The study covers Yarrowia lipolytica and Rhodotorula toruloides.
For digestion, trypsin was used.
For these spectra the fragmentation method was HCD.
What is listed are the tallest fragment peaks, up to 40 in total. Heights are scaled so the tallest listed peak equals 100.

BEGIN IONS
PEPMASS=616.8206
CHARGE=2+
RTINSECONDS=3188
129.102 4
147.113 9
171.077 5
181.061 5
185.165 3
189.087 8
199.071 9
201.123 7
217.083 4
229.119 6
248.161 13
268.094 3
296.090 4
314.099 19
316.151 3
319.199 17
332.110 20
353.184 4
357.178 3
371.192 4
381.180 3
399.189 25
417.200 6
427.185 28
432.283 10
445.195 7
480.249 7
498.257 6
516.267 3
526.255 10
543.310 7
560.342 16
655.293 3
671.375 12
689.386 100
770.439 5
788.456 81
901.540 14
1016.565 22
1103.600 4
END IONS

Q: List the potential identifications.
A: ESDLVEQLATK
Assignment confidence: 99%

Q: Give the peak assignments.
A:
- y1, 147.11
- y2, 248.16
- y3, 319.20
- y4, 432.28
- y5, 560.34
- y6, 689.39
- y7, 788.46
- y8, 901.54
- y9, 1016.57
- y10, 1103.60
- b2, 217.08
- b3, 332.11
- b4, 445.20
- y1-H2O, 129.10
- y5-NH3, 543.31
- y6-H2O, 671.38
- y7-H2O, 770.44
- b2-H2O, 199.07
- b3-H2O, 314.10
- b4-H2O, 427.19
- b5-H2O, 526.26
- b6-H2O, 655.29
- a2, 189.09
- a4, 417.20
- internal DL-CO, 201.12
- internal DL, 229.12
- internal SDL, 316.15
- internal EQL-H2O, 353.18
- internal VEQ, 357.18
- internal EQL, 371.19

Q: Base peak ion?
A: Identity of m/z 689.386: y6 - the last 6 residues (EQLATK), charge 1+.